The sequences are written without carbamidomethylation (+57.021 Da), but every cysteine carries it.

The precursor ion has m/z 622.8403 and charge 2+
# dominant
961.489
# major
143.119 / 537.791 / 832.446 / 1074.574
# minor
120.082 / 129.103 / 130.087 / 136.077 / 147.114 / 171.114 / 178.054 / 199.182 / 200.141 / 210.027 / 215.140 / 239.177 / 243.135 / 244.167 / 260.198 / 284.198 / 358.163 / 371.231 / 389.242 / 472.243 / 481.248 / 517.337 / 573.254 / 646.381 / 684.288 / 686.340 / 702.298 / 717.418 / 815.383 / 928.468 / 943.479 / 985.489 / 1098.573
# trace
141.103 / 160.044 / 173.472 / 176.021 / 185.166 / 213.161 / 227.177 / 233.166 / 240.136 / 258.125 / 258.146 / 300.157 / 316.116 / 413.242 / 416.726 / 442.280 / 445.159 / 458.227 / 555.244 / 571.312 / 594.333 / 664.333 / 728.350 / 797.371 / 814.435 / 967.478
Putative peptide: GLIEDAEKELK
Probability correct: 99%
Mods: none; Chemical formula: C54H93N13O20; Bonds covered: 10 of 10; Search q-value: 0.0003; Observed mass: 1243.666 Da; Order not fixed by the main ion series: none
What each peak is: 961.489 [y(8)]; 832.446 [y(7)]; 537.791 [y(9)++]; 143.119 [a(2)]; 1074.574 [y(9)]; 171.114 [b(2)]; 717.418 [y(6)]; 943.479 [y(8)-H2O]; 260.198 [y(2)]; 129.103 [y(1)-H2O]; 147.114 [y(1)]; 985.489 [b(9)]; 284.198 [b(3)]; 517.337 [y(4)]; 243.135 [int IE]; 481.248 [y(8)++]; 215.140 [int IE-CO]; 472.243 [y(8)-H2O++]; 646.381 [y(5)]; 130.087 [y(1)-NH3]; 389.242 [y(3)]; 371.231 [y(3)-H2O]; 358.163 [int IED]; 1098.573 [b(10)]; 199.182 [int LI-CO]; 240.136 [int EK-H2O]; 445.159 [int EDAE]; 594.333 [y(10)++]; 814.435 [y(7)-H2O]; 967.478 [b(9)-H2O]; 416.726 [y(7)++]; 316.116 [int EDA]; 728.350 [b(7)]; 227.177 [int LI]; 258.146 [int EK]; 458.227 [int AEKE]; 413.242 [b(4)]

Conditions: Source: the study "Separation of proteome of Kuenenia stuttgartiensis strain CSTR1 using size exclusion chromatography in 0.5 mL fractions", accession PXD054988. organism=Candidatus Kuenenia stuttgartensis. Experimental condition: run type: fraction series; strain: CSTR1; material: cell extract; extract: size exclusion fraction F3 (0.5 mL); fraction: F3. The proteins underwent trypsin digestion. Which instrument and fragmentation? Orbitrap Fusion and HCD.